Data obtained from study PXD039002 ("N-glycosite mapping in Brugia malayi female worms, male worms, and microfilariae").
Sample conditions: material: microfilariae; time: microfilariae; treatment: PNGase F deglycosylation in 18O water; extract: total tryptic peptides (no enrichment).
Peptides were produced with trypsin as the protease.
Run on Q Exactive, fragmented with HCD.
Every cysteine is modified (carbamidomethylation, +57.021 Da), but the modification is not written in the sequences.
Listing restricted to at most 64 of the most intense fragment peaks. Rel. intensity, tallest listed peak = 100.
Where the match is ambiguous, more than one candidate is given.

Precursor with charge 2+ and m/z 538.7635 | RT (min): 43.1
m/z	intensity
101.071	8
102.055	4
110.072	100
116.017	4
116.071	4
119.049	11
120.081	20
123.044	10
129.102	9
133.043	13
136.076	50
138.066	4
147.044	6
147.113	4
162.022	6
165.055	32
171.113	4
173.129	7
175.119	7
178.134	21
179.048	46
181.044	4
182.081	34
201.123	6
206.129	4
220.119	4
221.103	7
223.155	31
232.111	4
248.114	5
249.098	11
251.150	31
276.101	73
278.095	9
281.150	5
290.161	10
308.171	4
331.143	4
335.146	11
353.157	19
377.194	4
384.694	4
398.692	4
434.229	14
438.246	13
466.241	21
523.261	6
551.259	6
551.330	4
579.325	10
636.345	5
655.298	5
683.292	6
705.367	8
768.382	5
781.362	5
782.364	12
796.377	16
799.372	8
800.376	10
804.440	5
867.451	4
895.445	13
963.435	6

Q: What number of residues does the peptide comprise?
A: Its length is 9 residues.

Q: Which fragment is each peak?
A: 182.081 y_1+ +Y, 281.150 y_2+ +V, 963.435 y_8+, 201.123 b_2+ +IS, 466.241 b_4+ +QH, 579.325 b_5+ +I, 636.345 b_6+ +G, 796.377 b_7+ +C, 398.692 b_7++, 895.445 b_8+ +V, 173.129 a_2+, 438.246 a_4+, 551.330 a_5+, 768.382 a_7+, 867.451 a_8+, 308.171 internal HIG, 331.143 internal IGC, 335.146 internal SQH-H2O, 353.157 internal SQH, 101.071 imm Q, 110.072 imm H, 133.043 imm C(cam), 136.076 imm Y

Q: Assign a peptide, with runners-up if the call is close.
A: ISQHIGCVY [0.99]

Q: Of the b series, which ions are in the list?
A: b2, b4, b5, b6, b7 and b8.

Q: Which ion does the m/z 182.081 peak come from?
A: The peak at m/z 182.081 is assigned to y_1+, which represents the last residue (Y), charge 1+.

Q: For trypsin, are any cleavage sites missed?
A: No missed cleavages.

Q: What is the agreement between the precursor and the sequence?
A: We calculate m/z 538.7633, so the error is +0.4 ppm.